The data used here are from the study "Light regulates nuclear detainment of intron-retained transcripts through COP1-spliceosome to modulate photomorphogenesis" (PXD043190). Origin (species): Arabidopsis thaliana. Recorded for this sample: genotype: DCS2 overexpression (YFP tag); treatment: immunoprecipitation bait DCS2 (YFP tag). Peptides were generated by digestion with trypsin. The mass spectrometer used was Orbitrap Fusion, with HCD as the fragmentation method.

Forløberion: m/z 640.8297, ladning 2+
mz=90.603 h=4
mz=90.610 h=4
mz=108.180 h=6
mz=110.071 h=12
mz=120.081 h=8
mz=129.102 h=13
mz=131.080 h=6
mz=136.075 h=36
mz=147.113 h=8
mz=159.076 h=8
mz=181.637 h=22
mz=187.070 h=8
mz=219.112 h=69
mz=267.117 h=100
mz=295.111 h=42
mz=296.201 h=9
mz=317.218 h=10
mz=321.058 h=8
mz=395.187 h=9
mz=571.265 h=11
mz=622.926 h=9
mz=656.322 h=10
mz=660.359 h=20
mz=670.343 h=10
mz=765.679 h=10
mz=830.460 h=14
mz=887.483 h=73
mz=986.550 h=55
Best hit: YMVGGIDEVVAK
Match confidence: 99%
PTMs: none | Chemical formula: C57H93N13O18S | Monoisotopic mass: 1279.6482 Da | Explained intensity: 62% | Backbone bonds with an ion: 6 of 11 | Termini: one end was not made by the enzyme
Assignments: 129.10 y1-H2O | 136.08 imm. Y | 147.11 y1 | 267.12 a2 | 295.11 b2 | 317.22 y3 | 660.36 y6 | 830.46 y8 | 887.48 y9 | 986.55 y10